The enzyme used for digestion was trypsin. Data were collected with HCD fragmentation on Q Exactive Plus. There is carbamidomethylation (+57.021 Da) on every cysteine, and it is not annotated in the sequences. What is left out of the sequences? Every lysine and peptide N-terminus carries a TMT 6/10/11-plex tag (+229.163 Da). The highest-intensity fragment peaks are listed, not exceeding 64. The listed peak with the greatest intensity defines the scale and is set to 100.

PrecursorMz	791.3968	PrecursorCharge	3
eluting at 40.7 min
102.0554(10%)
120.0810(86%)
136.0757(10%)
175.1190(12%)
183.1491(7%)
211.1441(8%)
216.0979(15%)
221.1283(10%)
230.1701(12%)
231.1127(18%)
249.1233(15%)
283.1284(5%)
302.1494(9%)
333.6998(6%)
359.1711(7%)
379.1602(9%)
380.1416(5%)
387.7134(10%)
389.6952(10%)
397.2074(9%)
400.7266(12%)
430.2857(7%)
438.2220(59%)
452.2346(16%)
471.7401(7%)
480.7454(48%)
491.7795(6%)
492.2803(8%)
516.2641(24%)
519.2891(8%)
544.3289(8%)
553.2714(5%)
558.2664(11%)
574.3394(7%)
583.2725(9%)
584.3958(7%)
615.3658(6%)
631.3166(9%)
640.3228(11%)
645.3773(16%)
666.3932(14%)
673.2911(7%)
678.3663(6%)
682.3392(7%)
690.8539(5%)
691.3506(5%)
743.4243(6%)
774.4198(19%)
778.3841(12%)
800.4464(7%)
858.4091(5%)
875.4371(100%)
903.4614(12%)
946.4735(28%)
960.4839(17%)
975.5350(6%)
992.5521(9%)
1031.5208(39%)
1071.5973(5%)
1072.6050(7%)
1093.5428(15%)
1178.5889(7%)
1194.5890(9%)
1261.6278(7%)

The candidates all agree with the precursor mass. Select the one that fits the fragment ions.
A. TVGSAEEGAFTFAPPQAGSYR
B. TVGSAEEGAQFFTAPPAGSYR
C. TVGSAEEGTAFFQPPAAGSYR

A.

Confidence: 0.99
Ion assignments: immonium E = 102.0554, immonium F = 120.0810, immonium Y = 136.0757, y1 = 175.1190, GSA internal = 216.0979, FT-CO internal = 221.1283, tag ion = 230.1701, FT-H2O internal = 231.1127, FT internal = 249.1233, AGSY internal = 379.1602, y7 2+ = 389.6952, b2 = 430.2857, y8 2+ = 438.2220, y5 = 553.2714, b4 = 574.3394, b5 = 645.3773, b6 = 774.4198, y7 = 778.3841, y8-NH3 = 858.4091, y8 = 875.4371, b7 = 903.4614, y9 = 946.4735, b8 = 960.4839, b9 = 1031.5208, y10 = 1093.5428, b10 = 1178.5889, y11 = 1194.5890, b11-H2O = 1261.6278